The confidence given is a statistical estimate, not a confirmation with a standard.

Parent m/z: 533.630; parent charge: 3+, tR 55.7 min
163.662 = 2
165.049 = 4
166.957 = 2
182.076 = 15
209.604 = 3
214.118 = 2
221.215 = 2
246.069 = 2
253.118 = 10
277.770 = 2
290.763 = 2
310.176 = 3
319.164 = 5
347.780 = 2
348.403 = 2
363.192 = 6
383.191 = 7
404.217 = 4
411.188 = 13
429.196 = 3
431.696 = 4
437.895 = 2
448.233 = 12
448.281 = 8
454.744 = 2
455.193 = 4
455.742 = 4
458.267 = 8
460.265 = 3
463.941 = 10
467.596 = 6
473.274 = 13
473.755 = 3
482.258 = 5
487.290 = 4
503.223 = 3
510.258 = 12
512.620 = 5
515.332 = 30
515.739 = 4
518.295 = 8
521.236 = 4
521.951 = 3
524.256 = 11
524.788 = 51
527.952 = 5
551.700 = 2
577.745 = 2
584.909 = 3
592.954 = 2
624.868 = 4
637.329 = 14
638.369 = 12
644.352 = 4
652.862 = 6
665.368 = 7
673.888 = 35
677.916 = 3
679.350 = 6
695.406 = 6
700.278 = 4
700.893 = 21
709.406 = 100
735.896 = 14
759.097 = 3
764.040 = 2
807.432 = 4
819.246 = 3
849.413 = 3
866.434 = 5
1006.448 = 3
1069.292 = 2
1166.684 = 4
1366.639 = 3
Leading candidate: KLKEKYEKDIAAY, probability 99%
Formula: C74H119N17O22; Calculated monoisotopic mass: 1597.8716 Da; Matched intensity: 36%; Bonds covered: 6 of 12; Neutral mass: 1597.868 Da; Order not fixed by the main ion series: K3-E7, K8-I10
Peak labels:
m/z 253.118: y2
m/z 679.350: y11^2
m/z 735.896: y12^2
m/z 460.265: b7^2
m/z 638.369: b10^2
m/z 673.888: b11^2
m/z 709.406: b12^2
m/z 665.368: b11-NH3^2
m/z 700.893: b12-NH3^2
m/z 527.952: parent-NH3^3

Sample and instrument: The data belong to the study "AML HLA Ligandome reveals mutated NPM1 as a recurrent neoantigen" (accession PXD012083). Origin (species): Homo sapiens. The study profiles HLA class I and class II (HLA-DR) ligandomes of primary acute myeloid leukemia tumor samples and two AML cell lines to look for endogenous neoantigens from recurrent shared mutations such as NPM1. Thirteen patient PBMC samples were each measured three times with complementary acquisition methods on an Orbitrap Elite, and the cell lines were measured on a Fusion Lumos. Sample conditions: material: peripheral blood mononuclear cells; clinical group: acute myeloid leukemia; extract: HLA-bound peptides (immunoprecipitation). Was there a digestion step? No, the peptides were measured without protease treatment. Fragmentation | CID.